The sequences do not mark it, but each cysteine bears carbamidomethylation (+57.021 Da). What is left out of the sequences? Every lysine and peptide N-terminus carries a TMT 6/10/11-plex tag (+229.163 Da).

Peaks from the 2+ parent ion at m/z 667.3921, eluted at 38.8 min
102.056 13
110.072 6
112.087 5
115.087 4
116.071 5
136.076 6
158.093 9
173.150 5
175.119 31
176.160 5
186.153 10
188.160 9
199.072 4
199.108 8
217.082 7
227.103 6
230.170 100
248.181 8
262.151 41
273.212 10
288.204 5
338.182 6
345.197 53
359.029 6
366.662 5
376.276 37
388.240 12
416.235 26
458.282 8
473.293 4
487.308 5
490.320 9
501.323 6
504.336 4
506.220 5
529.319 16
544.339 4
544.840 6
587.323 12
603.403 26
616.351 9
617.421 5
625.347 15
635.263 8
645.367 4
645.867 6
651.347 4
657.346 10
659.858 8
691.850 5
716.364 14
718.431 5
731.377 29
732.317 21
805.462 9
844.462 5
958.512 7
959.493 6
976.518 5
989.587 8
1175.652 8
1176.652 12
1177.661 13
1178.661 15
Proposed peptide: DALSDLNK (0.99)
Modifications: only the fixed ones | Elemental formula: C52[13C]8H102N12[15N]2O19 | Precursor error: +3.1 ppm | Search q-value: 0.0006 | Organism: Mus musculus | Neutral mass: 1332.770 Da | Order not fixed by the main ion series: none
Assigned peaks: 230.170 = cleaved tag, 345.197 = b1, 376.276 = y1, 388.240 = a2, 416.235 = b2, 473.293 = y2-NH3, 490.320 = y2, 501.323 = a3, 529.319 = b3, 603.403 = y3, 616.351 = b4, 718.431 = y4, 731.377 = b5, 805.462 = y5, 844.462 = b6, 958.512 = b7, 989.587 = y7

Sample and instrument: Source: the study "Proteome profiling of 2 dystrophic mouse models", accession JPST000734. The material is from Mus musculus. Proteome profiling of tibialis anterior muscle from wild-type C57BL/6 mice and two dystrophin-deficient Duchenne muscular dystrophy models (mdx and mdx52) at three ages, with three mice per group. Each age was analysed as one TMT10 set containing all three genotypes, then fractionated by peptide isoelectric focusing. Experimental condition: strain: C57BL/6 background; material: tibialis anterior muscle; health: mixed: healthy and Duchenne muscular dystrophy models; time: 80 weeks of age; multiplexed genotypes: wild type, mdx, mdx52 (3 mice each); fraction: IEF fraction 23. Protease: trypsin. The mass spectrometer used was Q Exactive, with HCD as the fragmentation method.